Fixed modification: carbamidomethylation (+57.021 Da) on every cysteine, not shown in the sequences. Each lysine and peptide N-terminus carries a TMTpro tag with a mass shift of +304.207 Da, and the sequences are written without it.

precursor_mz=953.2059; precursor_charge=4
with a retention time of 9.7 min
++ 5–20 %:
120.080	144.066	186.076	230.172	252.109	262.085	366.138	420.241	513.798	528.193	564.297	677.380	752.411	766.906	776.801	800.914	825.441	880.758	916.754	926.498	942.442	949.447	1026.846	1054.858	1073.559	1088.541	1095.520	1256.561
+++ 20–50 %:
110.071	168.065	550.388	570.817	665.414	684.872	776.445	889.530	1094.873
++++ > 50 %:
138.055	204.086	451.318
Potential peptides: none found
Observed mass: 3808.794 Da

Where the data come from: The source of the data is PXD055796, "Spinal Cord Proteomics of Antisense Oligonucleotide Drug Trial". Species: Homo sapiens. Experimental condition: run type: fraction series; material: spinal cord tissue; extract: high-pH reversed-phase peptide fraction; fraction: 60. The enzyme used for digestion was trypsin. Measured on Orbitrap Astral (HCD).